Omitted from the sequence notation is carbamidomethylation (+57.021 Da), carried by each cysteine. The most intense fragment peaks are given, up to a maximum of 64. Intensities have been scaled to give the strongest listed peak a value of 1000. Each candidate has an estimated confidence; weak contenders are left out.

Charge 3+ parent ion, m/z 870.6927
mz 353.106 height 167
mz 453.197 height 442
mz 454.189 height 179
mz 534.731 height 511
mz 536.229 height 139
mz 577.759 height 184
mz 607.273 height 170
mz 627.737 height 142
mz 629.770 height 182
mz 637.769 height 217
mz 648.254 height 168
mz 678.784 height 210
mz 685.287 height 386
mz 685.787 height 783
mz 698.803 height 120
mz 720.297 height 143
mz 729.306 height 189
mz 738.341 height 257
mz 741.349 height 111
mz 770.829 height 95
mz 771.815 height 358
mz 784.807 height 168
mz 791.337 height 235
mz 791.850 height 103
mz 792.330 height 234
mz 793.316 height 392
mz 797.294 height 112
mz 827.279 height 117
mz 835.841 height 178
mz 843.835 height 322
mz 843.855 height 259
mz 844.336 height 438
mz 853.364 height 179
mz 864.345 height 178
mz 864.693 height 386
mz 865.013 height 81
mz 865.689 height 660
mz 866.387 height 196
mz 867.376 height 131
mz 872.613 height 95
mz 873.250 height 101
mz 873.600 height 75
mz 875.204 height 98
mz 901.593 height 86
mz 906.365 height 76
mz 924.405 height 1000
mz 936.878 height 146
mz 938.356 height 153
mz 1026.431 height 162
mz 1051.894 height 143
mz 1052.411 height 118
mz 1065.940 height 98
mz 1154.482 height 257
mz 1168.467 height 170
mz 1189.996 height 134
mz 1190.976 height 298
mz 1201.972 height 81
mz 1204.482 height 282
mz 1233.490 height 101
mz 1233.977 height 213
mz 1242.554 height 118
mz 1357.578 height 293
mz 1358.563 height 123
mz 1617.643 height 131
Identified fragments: [(738.341, "y7"), (867.376, "y8 +E"), (924.405, "y9 +G"), (1154.482, "y11 +ET"), (577.759, "y11++"), (678.784, "y13++ +DS"), (771.815, "y14++ +W"), (853.364, "y15++ +Y"), (1189.996, "y21++"), (791.337, "b8"), (453.197, "b9++ +N"), (534.731, "b10++ +Y"), (685.287, "b12++ +WD"), (793.316, "b14++ +SE"), (843.835, "b15++ +T"), (936.878, "b17++ +GE"), (1168.467, "b21++"), (607.273, "y6-NH3"), (454.189, "y9-NH3++"), (844.336, "y15-H2O++"), (1026.431, "y18-H2O++"), (720.297, "b13-NH3++"), (784.807, "b14-NH3++"), (864.693, "precursor-H2O+++"), (865.013, "precursor-NH3+++")]
Top hit: SGSHDGHINYWDSETGENDSFAGK (99%)
PTMs: none
Calculated mass: 2609.0691 Da
Cleavages seen: 12 of 23
Protein: WD repeat-containing protein 1 (WDR1, O75083)
Protein positions: 339-362
Organism: Homo sapiens
Precursor neutral mass: 2609.056 Da
Peptide ends: one end was not made by the enzyme
Residues whose order the peaks leave open: S1-S3, H4-I8, N18-F21, A22-K24

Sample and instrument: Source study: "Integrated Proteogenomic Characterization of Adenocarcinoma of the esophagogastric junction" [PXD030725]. Sample organism: Homo sapiens. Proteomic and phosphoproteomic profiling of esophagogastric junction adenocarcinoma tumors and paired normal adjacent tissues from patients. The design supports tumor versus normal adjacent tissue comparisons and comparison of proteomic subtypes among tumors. Conditions of this sample: material: esophagogastric junction tissue. Peptides were generated by digestion with trypsin. The data come from autoflex.